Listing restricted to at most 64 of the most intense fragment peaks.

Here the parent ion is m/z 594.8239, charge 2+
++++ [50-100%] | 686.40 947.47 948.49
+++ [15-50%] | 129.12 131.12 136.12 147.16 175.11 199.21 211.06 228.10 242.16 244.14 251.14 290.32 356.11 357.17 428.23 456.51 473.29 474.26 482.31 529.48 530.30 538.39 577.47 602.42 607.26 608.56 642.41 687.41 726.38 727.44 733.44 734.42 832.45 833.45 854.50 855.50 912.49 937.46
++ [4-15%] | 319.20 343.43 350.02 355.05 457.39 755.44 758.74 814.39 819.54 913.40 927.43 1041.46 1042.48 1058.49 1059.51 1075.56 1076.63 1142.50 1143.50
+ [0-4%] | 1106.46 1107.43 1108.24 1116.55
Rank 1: IQDVMEGLRK
Probability correct: 0.99
Formula: C50H89N15O16S
Calculated monoisotopic mass: 1187.6332 Da
Mass error: +0.0 ppm
Matched intensity: 44%
Bonds covered: 7 of 9
Protein match: Pleckstrin homology domain-containing family A member 6 (Plekha6, Q7TQG1)
Residues: 729-738
Neutral mass: 1187.633 Da
Peak labels: y1-18 129.12, y1 147.16, b2 242.16, b3 357.17, a4 428.23, y4 473.29, y9-18^2 529.48, y9^2 538.39, y5 602.42, y6 733.44, y6 iso1 734.42, y7 832.45, y7 iso1 833.45, y8 947.47, y8 iso1 948.49, b9 1042.48, y9-17 1058.49, y9 1075.56

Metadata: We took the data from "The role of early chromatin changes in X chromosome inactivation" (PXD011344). The biological source of the sample is Mus musculus. The sample: strain: TX1072 female embryonic stem cell line or derived clone; material: embryonic stem cell nuclear extract; extract: anti-FLAG immunoprecipitation, on-bead digest. The digestion used trypsin. Instrument = Orbitrap Fusion; fragmentation = HCD. The fragment scans are low resolution (about ±0.5 m/z).